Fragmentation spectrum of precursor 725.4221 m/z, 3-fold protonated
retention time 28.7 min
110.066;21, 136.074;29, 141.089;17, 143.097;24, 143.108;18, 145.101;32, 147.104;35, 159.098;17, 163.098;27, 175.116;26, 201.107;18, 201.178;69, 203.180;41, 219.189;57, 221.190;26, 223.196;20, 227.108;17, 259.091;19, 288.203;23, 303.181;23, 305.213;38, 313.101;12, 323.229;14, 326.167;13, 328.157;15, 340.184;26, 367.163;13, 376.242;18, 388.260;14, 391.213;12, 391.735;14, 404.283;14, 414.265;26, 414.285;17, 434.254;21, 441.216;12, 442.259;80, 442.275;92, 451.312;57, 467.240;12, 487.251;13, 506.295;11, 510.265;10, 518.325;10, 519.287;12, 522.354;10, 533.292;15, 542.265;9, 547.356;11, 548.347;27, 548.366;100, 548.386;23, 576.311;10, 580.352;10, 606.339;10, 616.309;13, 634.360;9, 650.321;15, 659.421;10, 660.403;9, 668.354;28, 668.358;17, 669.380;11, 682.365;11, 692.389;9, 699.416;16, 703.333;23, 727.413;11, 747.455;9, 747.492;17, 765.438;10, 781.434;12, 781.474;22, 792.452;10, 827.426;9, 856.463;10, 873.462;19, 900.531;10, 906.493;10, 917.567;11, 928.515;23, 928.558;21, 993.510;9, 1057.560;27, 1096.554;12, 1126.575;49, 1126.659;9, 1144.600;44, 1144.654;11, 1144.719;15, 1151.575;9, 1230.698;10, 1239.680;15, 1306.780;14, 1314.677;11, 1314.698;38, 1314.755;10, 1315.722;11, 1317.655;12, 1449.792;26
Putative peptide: (itraq8)-HPELFESLGIAQPK(itraq8)
Conf.: confident
Formula: C86[13C]14H160N24[15N]2O27
Theoretical neutral mass: 2173.2357 Da
Mass error: +4.0 ppm
Bond coverage: 11 of 13
Measured neutral mass: 2173.244 Da
Assignments: y2 = 548.366; b1 = 442.275; y1 = 451.312; b7-H2O = 1126.575; b7 = 1144.600; b9 = 1314.698; tag ion = 305.213; b6 = 1057.560; int. PEL = 340.184; b5 = 928.515; a1 = 414.285; b3 = 668.358; b8-H2O = 1239.680; int. PELF = 487.251; b4 = 781.434; y6 = 917.567; y6-NH3 = 900.531; y4 = 747.455

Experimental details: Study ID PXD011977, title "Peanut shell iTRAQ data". Sampled organism(s): Arachis hypogaea. The sample: run type: fraction series; material: shell; extract: high-pH reversed-phase peptide fraction; itraq channels: mixed treatment conditions. Proteolytic enzyme: trypsin. What were the spectra measured on? TripleTOF 5600.